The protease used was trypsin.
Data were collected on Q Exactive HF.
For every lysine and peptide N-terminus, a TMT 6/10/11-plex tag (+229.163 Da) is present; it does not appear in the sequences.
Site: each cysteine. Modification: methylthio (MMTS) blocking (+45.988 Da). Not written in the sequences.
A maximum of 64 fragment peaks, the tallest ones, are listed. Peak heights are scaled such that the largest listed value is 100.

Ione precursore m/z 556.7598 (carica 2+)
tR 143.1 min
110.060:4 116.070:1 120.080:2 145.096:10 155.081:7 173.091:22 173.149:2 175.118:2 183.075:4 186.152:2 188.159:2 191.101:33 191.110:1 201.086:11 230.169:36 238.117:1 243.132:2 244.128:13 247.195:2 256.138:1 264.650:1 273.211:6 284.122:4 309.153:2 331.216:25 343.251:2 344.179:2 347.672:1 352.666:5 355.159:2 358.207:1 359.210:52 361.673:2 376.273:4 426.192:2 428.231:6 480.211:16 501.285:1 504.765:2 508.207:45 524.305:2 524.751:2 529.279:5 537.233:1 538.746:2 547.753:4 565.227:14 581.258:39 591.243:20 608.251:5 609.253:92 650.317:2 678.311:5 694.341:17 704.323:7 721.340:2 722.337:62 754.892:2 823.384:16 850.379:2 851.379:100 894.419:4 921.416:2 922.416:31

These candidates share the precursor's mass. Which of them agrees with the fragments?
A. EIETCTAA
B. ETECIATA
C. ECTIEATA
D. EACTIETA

Which one? C, ECTIEATA. b and y ions that find a matching peak: 2 for A, 4 for B, 7 for C and 3 for D.

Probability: 99%
Matched peaks: {"y2-18": 173.091, "int EA-18": 183.075, "y2": 191.101, "int EA": 201.086, "whole tag": 230.169, "int IE": 243.132, "y3-18": 244.128, "a1": 331.216, "int TIE": 344.179, "b1": 359.210, "a2": 480.211, "b2": 508.207, "parent-18^2": 547.753, "a3": 581.258, "b3-18": 591.243, "b3": 609.253, "a4": 694.341, "b4-18": 704.323, "b4": 722.337, "a5": 823.384, "b5": 851.379, "a6": 894.419, "b6": 922.416}